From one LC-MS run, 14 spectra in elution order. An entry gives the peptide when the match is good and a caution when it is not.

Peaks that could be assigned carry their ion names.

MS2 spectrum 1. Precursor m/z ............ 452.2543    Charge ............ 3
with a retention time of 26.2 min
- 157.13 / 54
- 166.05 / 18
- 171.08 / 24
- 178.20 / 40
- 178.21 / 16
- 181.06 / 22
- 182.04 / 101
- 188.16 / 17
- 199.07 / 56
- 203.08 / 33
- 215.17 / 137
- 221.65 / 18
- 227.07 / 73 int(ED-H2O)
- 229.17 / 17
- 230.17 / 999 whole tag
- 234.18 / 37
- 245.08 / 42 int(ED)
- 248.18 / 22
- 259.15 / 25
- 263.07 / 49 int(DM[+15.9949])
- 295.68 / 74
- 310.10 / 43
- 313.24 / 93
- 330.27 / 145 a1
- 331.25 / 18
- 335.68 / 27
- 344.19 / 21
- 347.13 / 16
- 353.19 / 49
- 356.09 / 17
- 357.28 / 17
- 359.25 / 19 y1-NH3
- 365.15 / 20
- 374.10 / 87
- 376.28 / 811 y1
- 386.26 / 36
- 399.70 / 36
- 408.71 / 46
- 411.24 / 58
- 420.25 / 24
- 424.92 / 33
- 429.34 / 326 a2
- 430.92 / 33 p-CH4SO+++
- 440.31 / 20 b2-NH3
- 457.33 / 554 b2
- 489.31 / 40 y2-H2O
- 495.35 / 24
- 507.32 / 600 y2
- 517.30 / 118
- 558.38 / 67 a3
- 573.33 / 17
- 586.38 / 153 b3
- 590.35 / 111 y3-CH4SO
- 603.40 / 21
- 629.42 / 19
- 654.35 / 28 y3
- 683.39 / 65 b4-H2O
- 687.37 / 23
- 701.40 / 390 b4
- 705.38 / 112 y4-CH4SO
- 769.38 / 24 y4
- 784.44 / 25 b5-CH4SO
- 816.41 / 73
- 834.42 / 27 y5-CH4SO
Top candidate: K[+229.1629]VEDM[+15.9949]MK[+229.1629]
Probability correct: 75%
Competing matches: [+229.1629]-KVEDM[+15.9949]MK[+229.1629], probability 5%
The doubt is over which residue is modified.

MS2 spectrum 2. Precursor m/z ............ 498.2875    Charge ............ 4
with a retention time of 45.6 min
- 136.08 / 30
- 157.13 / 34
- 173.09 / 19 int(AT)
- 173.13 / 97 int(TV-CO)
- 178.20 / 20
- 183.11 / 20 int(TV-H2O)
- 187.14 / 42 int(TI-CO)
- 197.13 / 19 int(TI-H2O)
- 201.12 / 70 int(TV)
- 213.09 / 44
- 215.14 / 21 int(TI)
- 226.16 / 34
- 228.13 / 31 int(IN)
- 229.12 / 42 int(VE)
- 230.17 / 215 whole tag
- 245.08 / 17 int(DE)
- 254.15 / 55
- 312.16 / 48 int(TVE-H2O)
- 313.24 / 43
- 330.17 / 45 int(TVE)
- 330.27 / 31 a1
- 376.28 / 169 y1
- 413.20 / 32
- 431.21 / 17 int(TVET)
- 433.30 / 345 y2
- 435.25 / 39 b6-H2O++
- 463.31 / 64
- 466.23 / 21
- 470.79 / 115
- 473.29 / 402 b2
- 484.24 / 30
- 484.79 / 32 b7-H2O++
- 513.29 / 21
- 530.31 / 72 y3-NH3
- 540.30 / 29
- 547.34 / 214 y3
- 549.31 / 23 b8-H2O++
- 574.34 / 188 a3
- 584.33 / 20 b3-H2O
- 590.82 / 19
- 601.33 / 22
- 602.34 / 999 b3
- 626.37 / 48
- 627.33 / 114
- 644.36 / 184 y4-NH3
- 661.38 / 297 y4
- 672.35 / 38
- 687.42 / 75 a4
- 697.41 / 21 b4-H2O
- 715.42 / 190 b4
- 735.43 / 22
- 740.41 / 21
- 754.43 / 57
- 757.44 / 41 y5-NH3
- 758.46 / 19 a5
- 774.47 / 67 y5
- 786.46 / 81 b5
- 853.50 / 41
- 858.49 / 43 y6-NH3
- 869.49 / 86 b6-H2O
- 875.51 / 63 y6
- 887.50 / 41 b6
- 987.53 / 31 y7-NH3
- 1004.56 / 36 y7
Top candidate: K[+229.1629]DEIATVETINNGK[+229.1629]
Probability correct: 95%
PTMs: a TMT 6/10/11-plex tag on K1 and a TMT 6/10/11-plex tag on K14; Precursor mass error: +3.0 ppm; Cleavages seen: 12 of 13; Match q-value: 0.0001; Residues the ladder does not order: K1-D2

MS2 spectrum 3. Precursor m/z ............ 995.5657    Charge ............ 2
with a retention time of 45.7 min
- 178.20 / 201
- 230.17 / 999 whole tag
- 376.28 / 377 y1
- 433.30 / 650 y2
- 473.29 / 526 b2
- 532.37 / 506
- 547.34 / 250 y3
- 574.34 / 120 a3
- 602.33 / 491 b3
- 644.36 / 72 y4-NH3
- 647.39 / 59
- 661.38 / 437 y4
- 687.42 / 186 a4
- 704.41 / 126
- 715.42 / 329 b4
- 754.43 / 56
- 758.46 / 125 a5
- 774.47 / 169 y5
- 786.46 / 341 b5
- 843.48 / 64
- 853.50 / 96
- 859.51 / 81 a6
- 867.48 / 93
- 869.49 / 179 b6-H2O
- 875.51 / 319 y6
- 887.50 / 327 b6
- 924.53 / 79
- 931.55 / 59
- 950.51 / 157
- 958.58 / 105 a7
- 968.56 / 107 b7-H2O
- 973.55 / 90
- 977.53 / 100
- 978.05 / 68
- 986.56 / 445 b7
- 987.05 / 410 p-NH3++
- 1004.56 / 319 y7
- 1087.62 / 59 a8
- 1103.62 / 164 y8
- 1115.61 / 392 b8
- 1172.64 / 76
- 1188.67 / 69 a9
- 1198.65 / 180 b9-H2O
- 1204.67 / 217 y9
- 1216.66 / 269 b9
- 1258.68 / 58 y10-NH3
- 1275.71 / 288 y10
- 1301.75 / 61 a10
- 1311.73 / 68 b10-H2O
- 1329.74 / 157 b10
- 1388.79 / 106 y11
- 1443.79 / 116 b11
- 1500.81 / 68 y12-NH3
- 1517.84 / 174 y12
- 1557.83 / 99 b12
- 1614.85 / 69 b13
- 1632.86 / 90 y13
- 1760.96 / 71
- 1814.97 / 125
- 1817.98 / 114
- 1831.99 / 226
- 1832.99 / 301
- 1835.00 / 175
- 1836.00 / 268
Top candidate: K[+229.1629]DEIATVETINNGK[+229.1629]
Probability correct: 98%
PTMs: a TMT 6/10/11-plex tag on K1 and a TMT 6/10/11-plex tag on K14; Precursor mass error: +1.0 ppm; Cleavages seen: 13 of 13; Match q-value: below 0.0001; Residues the ladder does not order: none

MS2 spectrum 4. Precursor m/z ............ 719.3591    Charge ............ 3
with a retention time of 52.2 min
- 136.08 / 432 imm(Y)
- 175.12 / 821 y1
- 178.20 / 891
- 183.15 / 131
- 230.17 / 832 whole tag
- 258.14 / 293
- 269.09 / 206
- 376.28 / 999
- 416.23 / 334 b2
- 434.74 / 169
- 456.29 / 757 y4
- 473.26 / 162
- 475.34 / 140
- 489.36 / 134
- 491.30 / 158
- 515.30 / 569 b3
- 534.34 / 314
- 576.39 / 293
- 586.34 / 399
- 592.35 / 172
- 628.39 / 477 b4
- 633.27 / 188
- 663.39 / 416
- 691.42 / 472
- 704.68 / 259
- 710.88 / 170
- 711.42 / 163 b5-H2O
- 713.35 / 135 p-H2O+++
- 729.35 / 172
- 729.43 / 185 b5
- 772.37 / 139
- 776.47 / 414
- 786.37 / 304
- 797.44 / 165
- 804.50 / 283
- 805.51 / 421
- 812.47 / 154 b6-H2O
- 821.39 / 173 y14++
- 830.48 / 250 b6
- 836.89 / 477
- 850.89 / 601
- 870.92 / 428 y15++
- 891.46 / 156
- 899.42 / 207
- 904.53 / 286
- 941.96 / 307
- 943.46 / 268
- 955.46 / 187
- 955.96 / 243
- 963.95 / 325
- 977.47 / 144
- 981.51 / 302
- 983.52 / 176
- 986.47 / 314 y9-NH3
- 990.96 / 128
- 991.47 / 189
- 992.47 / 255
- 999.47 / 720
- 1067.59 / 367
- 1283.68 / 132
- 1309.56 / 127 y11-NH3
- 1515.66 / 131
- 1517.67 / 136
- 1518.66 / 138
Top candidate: [+229.1629]-GEVITTYC[+57.0215]PANNEPIAR, carrying a sodium ion in place of a proton (+21.982 Da) at an undetermined site
Probability correct: 40%

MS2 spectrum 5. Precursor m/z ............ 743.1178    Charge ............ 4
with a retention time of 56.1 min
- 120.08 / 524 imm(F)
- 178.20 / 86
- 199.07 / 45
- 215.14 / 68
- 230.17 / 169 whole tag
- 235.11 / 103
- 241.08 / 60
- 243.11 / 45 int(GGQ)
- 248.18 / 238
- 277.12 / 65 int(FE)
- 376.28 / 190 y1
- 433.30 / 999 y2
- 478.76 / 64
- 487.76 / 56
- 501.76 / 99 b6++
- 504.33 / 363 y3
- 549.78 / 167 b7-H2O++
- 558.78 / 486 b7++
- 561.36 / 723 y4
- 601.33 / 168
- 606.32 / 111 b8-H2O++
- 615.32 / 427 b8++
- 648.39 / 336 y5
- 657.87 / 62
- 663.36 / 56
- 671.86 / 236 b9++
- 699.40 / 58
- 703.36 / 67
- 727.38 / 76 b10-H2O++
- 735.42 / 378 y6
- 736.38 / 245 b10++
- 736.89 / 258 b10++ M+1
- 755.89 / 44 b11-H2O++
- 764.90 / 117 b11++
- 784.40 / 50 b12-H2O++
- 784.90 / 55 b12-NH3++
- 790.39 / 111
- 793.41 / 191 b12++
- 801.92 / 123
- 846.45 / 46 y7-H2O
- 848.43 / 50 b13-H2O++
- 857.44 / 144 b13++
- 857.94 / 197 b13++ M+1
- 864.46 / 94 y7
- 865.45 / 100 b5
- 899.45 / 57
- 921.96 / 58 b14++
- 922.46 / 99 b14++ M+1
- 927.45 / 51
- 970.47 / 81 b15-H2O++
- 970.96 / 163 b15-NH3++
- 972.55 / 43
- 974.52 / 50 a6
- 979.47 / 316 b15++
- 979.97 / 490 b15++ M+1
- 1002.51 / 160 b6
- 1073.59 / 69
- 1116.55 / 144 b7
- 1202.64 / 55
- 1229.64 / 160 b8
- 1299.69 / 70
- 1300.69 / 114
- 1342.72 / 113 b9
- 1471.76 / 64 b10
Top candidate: [+229.1629]-EIETYHNLLEGGQEDFESSGAGK[+229.1629] picked at isotope +1
Probability correct: 85%
PTMs: a TMT 6/10/11-plex tag on the N-terminus and a TMT 6/10/11-plex tag on K23; Cleavages seen: 18 of 22; Residues the ladder does not order: E1-Y5

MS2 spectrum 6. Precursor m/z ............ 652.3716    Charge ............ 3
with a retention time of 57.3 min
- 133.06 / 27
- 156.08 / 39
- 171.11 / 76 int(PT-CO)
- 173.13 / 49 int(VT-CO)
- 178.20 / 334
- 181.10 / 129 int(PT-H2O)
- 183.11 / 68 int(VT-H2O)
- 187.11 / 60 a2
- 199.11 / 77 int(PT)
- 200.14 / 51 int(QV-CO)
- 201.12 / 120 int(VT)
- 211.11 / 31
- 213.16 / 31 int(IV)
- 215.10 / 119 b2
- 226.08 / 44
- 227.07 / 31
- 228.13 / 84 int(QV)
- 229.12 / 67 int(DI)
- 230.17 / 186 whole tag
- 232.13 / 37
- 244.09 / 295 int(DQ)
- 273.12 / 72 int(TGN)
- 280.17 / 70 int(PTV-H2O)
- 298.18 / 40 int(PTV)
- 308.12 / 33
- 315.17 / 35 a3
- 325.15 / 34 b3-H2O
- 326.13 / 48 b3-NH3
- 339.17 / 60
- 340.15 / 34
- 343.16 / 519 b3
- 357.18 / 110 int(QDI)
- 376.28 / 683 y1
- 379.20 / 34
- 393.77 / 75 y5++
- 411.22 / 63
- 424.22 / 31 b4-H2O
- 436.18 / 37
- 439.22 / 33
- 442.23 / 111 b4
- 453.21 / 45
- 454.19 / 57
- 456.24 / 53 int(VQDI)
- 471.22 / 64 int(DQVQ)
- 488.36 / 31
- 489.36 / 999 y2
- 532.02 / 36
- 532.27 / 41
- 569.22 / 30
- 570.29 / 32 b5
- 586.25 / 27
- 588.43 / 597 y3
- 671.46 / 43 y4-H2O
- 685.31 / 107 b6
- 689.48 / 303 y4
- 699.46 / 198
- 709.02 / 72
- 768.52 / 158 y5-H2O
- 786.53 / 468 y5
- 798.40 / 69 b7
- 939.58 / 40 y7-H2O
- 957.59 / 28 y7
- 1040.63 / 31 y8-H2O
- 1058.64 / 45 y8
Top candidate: VDQVQDIVTGNPTVIK[+229.1629]
Probability correct: 99%
PTMs: a TMT 6/10/11-plex tag on K16; Precursor mass error: -0.4 ppm; Cleavages seen: 13 of 15; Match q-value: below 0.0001; Residues the ladder does not order: V1-D2, G10-N11

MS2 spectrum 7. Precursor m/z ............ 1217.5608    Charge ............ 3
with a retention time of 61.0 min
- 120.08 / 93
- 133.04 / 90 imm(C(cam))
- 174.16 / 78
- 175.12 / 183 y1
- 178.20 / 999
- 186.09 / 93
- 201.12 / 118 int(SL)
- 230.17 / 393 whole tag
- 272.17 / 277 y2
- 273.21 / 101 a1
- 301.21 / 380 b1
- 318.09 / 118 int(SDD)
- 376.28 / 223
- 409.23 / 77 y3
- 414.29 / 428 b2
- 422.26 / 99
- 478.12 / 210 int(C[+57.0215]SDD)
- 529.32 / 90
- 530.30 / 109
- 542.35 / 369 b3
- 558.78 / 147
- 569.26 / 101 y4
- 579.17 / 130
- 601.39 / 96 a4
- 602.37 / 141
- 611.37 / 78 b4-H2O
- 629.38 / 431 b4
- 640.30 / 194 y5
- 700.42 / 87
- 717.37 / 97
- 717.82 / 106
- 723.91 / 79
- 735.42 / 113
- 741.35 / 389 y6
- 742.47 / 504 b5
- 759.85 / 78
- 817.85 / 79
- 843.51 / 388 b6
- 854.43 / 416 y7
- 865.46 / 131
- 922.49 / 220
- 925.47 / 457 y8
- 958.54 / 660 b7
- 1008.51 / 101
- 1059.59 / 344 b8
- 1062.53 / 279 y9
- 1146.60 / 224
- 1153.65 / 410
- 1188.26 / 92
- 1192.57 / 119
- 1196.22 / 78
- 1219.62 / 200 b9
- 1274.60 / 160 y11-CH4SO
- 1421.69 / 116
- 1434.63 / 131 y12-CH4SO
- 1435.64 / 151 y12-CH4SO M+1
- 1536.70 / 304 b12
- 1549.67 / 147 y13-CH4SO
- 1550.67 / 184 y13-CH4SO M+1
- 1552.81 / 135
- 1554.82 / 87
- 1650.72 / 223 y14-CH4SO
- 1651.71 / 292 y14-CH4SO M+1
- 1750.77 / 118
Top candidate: [+229.1629]-AIQSLTDTC[+57.0215]SDDLSVVTDC[+57.0215]M[+15.9949]EHALTAC[+57.0215]HPR picked at isotope +2
Probability correct: 99%
PTMs: a TMT 6/10/11-plex tag on the N-terminus, carbamidomethylation on C9, carbamidomethylation on C19, oxidation on M20 and carbamidomethylation on C27; Cleavages seen: 19 of 29; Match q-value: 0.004; Residues the ladder does not order: S10-D12, L13-E21

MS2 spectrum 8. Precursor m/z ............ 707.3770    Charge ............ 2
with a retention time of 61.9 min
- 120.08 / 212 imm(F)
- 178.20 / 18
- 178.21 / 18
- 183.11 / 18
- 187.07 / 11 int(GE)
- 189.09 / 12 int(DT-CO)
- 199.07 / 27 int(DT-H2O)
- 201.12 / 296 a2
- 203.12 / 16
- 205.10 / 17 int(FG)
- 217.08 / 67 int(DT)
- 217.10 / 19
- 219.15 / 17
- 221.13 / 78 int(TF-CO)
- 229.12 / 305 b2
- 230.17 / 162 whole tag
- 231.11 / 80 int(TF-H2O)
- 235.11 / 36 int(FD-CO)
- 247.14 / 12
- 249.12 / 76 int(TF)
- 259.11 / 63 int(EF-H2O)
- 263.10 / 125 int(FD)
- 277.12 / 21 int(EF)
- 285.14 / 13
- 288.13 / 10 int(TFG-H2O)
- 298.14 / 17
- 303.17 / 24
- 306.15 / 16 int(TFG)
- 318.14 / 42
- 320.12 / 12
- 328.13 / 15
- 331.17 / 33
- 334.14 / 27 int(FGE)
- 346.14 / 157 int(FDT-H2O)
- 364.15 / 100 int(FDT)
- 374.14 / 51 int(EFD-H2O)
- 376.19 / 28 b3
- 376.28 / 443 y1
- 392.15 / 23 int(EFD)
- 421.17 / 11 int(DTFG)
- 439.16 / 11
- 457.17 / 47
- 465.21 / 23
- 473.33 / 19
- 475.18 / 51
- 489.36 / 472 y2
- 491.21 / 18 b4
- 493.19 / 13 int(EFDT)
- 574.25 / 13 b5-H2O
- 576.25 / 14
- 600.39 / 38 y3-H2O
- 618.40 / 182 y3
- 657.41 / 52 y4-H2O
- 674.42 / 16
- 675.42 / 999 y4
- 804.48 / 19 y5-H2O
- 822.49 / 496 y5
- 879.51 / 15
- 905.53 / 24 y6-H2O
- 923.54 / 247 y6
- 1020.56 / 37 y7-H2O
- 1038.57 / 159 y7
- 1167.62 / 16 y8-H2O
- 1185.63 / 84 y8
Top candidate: VEFDTFGELK[+229.1629]
Probability correct: 99%
PTMs: a TMT 6/10/11-plex tag on K10; Precursor mass error: +0.3 ppm; Cleavages seen: 8 of 9; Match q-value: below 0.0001; Residues the ladder does not order: V1-E2

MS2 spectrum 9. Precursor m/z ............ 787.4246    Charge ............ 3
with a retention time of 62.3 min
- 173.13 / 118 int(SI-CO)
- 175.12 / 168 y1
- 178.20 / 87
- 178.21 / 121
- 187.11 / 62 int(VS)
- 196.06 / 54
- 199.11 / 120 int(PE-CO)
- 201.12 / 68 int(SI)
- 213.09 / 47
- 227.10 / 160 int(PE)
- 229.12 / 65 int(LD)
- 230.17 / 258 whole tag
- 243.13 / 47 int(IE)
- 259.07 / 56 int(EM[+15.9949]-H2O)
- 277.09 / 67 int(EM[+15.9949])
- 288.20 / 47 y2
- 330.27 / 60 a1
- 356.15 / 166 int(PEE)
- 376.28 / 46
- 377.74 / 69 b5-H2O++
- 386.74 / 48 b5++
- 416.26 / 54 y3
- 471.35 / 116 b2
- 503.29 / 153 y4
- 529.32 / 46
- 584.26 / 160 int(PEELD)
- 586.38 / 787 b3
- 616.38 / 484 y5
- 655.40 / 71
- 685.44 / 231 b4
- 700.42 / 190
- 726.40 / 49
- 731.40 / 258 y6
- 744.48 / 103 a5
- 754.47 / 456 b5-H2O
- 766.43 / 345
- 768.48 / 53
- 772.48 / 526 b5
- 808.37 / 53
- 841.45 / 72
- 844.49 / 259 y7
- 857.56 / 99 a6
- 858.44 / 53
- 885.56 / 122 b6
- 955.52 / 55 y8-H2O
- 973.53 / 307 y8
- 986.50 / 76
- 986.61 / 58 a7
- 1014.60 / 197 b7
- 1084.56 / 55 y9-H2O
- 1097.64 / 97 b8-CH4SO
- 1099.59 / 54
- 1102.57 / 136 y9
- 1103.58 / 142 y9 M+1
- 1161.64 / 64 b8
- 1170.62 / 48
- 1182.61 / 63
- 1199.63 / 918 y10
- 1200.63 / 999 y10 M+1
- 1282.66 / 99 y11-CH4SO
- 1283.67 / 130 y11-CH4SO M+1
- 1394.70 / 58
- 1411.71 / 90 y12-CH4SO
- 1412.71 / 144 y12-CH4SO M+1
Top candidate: K[+229.1629]LDVSIEM[+15.9949]PEELDISQLR
Probability correct: 99%
PTMs: a TMT 6/10/11-plex tag on K1 and oxidation on M8; Precursor mass error: +0.5 ppm; Cleavages seen: 16 of 17; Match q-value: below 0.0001; Residues the ladder does not order: K1-L2

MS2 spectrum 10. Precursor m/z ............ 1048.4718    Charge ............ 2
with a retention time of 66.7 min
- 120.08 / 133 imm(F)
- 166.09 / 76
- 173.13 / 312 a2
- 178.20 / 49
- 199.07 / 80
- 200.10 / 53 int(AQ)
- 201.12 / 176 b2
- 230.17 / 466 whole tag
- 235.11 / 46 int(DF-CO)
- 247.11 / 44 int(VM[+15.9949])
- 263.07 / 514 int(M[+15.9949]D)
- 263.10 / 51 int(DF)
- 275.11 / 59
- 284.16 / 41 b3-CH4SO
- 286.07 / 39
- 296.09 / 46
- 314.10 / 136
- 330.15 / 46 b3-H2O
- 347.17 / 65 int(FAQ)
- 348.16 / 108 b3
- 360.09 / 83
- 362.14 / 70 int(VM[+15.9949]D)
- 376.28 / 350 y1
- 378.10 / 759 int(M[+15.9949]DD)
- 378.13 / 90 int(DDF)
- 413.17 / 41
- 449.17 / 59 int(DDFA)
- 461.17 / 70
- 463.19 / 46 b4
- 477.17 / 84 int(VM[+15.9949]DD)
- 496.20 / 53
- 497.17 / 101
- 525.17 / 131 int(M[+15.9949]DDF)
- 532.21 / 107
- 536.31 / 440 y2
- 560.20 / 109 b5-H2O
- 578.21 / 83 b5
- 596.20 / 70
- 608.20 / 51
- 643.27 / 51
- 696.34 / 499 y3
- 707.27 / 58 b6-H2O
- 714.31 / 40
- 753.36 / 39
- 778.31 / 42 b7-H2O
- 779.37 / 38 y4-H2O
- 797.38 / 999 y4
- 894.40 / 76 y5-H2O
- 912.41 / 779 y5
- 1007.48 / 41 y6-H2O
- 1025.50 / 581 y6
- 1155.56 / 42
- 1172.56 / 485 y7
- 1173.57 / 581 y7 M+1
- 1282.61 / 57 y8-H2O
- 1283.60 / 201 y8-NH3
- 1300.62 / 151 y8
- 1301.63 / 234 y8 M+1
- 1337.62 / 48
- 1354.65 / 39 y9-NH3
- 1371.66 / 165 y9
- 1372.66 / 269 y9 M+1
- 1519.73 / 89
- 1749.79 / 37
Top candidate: TVM[+15.9949]DDFAQFLDTC[+57.0215]C[+57.0215]K[+229.1629]
Probability correct: 99%
PTMs: oxidation on M3, carbamidomethylation on C13, carbamidomethylation on C14 and a TMT 6/10/11-plex tag on K15; Precursor mass error: +1.3 ppm; Cleavages seen: 13 of 14; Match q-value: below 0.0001; Residues the ladder does not order: T1-V2

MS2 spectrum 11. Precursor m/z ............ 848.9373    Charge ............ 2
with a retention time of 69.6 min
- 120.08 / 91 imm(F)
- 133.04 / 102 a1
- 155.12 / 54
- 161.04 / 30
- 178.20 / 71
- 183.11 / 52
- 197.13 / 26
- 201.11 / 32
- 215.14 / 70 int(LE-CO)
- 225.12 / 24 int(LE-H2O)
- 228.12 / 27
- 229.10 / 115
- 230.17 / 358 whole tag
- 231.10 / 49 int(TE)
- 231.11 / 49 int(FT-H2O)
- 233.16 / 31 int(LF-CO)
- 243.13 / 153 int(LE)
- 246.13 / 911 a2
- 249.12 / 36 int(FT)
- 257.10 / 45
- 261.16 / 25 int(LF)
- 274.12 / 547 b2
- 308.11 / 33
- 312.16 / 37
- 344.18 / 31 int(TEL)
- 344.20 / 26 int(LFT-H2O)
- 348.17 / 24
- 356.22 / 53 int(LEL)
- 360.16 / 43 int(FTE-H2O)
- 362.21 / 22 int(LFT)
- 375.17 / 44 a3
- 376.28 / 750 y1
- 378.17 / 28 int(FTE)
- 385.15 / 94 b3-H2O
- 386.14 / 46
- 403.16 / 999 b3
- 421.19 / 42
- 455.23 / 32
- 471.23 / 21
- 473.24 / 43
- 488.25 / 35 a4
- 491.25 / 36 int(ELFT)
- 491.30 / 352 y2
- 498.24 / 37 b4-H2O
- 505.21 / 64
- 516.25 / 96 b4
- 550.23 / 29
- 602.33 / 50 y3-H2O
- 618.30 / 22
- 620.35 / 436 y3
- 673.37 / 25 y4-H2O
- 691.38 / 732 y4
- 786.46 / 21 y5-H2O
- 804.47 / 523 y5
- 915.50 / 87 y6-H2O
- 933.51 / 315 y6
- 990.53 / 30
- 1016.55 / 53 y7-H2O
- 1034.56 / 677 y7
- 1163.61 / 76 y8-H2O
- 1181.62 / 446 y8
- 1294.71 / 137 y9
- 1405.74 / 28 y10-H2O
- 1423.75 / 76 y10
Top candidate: C[+57.0215]LELFTELAEDK[+229.1629]
Probability correct: 99%
PTMs: carbamidomethylation on C1 and a TMT 6/10/11-plex tag on K12; Precursor mass error: +0.5 ppm; Cleavages seen: 10 of 11; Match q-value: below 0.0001; Residues the ladder does not order: C1-L2

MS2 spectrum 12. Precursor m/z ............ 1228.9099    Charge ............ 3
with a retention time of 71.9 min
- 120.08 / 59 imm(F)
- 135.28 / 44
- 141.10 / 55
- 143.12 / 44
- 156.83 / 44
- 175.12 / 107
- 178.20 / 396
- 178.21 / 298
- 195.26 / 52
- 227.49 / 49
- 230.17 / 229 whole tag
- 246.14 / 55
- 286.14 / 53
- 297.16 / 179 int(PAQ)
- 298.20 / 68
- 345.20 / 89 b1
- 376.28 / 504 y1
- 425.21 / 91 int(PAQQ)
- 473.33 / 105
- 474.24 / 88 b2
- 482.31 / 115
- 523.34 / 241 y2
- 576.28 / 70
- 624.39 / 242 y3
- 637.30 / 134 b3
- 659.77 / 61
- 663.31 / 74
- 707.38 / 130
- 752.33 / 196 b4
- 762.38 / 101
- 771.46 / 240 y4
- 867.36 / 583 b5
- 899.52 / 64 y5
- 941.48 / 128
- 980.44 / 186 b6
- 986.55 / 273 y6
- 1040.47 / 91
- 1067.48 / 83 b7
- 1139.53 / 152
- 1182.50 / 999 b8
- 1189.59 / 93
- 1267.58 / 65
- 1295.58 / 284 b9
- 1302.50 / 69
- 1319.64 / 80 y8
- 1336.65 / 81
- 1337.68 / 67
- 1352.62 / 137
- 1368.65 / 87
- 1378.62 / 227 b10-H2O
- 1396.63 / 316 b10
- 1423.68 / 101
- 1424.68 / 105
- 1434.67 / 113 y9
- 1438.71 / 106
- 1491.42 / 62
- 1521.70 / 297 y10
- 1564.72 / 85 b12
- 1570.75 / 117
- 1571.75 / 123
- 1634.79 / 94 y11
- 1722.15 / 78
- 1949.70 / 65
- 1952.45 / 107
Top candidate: [+229.1629]-DEYDDLSDLTPAQQETLSDW[+31.9898]DSQFTFK[+229.1629]
Probability correct: 90%
PTMs: a TMT 6/10/11-plex tag on the N-terminus, dioxidation on W20 and a TMT 6/10/11-plex tag on K27; Precursor mass error: +0.9 ppm; Cleavages seen: 21 of 26; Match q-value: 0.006; Residues the ladder does not order: P11-A12, Q13-T16, W20-D21

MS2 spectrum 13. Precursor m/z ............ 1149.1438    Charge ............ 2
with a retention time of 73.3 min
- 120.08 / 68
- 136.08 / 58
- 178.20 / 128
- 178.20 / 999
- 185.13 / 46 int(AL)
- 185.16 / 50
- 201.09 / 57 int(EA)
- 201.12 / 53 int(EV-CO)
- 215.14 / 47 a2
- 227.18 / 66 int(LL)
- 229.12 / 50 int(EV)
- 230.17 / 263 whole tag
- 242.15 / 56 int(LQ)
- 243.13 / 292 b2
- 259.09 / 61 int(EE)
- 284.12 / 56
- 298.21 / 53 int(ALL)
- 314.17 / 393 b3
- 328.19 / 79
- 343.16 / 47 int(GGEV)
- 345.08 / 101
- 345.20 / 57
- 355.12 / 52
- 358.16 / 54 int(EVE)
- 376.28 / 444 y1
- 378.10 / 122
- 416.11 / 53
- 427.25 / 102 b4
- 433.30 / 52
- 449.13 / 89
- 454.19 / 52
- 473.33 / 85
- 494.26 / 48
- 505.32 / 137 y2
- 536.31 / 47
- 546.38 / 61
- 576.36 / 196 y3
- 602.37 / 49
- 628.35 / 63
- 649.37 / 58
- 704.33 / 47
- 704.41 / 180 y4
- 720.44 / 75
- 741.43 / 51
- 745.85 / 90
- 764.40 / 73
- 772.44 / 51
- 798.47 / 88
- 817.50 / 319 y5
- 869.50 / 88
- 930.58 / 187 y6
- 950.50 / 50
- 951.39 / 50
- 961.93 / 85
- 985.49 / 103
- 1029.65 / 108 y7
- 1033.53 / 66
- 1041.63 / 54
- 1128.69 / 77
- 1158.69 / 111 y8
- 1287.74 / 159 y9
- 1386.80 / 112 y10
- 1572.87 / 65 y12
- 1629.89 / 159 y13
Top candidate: LEALLQGGEVEEVILQAEK[+229.1629]
Probability correct: 99%
PTMs: a TMT 6/10/11-plex tag on K19; Precursor mass error: +0.1 ppm; Cleavages seen: 15 of 18; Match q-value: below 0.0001; Residues the ladder does not order: L1-E2, L5-Q6, G8-E9

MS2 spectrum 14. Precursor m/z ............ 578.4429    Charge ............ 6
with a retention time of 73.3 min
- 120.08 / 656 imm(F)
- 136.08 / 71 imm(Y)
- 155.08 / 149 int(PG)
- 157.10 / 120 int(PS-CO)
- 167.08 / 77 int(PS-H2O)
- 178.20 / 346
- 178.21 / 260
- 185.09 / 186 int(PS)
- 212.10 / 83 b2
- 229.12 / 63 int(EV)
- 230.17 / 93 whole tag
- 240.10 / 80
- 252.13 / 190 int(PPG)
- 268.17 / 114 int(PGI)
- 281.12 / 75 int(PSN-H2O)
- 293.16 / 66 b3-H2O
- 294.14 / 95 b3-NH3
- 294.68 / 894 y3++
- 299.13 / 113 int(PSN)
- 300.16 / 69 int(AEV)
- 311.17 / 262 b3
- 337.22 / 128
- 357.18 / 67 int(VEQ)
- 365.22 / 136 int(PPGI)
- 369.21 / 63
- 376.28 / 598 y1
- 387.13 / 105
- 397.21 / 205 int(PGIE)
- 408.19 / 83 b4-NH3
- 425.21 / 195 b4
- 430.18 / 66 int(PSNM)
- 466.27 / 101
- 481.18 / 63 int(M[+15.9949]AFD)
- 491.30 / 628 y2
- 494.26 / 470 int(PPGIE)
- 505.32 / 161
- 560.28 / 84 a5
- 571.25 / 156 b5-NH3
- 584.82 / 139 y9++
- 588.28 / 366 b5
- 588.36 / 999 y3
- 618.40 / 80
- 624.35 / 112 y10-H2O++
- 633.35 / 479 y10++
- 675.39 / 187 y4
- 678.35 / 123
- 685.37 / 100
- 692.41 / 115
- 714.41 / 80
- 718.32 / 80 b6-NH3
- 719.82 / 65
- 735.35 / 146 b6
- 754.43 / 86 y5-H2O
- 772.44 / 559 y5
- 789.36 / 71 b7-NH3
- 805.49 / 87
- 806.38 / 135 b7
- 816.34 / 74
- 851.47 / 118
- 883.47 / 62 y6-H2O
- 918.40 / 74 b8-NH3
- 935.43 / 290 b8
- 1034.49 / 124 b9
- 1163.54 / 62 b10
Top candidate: NPVNYFAEVEQM[+15.9949]AFDPSNMPPGIEPSPDK[+229.1629]
Probability correct: 80%
Competing matches: NPVNYFAEVEQMAFDPSNM[+15.9949]PPGIEPSPDK[+229.1629], probability 20%
The doubt is over which residue is modified.

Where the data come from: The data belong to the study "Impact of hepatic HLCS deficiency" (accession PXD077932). The origin of the sample is Mus musculus. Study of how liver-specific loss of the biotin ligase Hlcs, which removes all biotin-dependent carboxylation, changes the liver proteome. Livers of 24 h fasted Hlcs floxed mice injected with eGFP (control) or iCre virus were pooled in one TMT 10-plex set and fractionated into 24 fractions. The sample: run type: fraction series; material: liver; genotype: Hlcs floxed; time: 24 h fasted; tmt mix: eGFP-injected control and iCre-injected Hlcs liver knockout; fraction: 17. The enzyme used for digestion was trypsin. Peptides were fragmented with HCD and the spectra were recorded on Orbitrap Fusion Lumos.